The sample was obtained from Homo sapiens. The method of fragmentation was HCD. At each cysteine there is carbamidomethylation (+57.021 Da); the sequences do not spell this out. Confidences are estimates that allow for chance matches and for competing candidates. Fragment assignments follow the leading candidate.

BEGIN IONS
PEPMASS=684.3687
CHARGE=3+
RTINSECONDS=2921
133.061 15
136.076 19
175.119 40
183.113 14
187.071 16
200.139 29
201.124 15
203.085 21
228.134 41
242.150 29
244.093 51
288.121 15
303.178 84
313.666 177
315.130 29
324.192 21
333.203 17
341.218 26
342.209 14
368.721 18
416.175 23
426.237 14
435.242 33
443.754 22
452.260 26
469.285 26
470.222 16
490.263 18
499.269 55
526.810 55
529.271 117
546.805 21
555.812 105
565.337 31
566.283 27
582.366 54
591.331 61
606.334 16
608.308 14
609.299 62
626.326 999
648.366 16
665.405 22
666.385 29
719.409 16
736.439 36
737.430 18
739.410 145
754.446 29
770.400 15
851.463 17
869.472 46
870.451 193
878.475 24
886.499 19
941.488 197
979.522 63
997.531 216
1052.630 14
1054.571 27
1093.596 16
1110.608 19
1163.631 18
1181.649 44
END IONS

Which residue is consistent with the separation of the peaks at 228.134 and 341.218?
The gap is 113.084, which matches leucine or isoleucine (L/I), residue mass 113.084.

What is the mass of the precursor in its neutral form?
A neutral mass of 2050.084 Da follows from (m/z − 1.00728) × 3.

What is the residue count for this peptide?
18 residues.

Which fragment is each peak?
175.119 is y(1) | 303.178 is y(2) | 529.271 is y(4) | 626.326 is y(5) | 313.666 is y(5)^2 | 739.410 is y(6) | 870.451 is y(7) | 941.488 is y(8) | 1054.571 is y(9) | 228.134 is b(2) | 341.218 is b(3) | 582.366 is b(5) | 754.446 is b(7) | 869.472 is b(8) | 997.531 is b(9) | 1110.608 is b(10) | 1181.649 is b(11) | 609.299 is y(5)-NH3 | 324.192 is b(3)-NH3 | 565.337 is b(5)-NH3 | 665.405 is b(6)-H2O | 666.385 is b(6)-NH3 | 736.439 is b(7)-H2O | 851.463 is b(8)-H2O | 979.522 is b(9)-H2O | 1093.596 is b(10)-NH3 | 1163.631 is b(11)-H2O | 200.139 is a(2) | 187.071 is int(AD) | 203.085 is int(AM) | 242.150 is int(LQ) | 244.093 is int(DQ) | 288.121 is int(TAD) | 315.130 is int(ADQ) | 416.175 is int(TADQ)

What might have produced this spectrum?
1. QVLQLTADQIAMLPPEQR (prob. 99%)

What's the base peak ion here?
The m/z 626.326 peak is y(5), meaning the last 5 residues (PPEQR), charge 1+.

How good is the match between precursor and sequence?
The m/z should be 684.3700 in theory, so the error is -1.9 ppm.